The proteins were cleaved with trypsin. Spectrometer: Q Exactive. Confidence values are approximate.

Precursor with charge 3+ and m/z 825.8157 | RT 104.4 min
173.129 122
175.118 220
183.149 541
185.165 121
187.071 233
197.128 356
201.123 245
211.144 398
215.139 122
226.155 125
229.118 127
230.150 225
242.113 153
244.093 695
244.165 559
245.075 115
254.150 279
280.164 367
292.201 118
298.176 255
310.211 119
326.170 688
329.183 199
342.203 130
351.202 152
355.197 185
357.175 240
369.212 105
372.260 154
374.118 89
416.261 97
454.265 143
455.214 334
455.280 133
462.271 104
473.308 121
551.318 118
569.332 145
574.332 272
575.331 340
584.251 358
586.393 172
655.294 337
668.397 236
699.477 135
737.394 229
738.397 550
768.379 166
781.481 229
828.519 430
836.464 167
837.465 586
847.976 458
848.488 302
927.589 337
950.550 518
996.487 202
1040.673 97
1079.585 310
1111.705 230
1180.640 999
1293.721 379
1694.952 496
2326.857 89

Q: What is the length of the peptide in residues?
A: A total of 23 residues.

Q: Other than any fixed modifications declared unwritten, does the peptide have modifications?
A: Negative.

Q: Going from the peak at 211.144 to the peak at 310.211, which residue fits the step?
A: The difference is 99.067, which corresponds to valine (V), residue mass 99.068.

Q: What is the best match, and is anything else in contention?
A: LPVTASLVPLDEEALVEILTKPK (99%)

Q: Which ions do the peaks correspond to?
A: internal PLD (326.170); y2 (244.165); a2 (183.149); y15 (1694.952); y15^2+ (847.976); y7 (828.519); b2 (211.144); internal PVT-18 (280.164); internal PLDEEA (655.294); y8 (927.589); internal PLDE (455.214); internal PVT (298.176); y10 (1111.705); b8 (781.481); y5 (586.393); y3 (372.260); b6 (569.332); y6 (699.477); internal LVE (342.203); y2-18 (226.155); y4 (473.308); b3 (310.211); b6-18 (551.318); b3-18 (292.201); internal PVTA (369.212); y9 (1040.673); internal DEE (374.118)
Another precursor seems to contribute: DAGLLTEIVYGTIQR, charge 2, m/z 824.95; its peaks: y1 (175.118); b2 (187.071); b3 (244.093); b4 (357.175); y3 (416.261); y5 (574.332); y6 (737.394); y7 (836.464)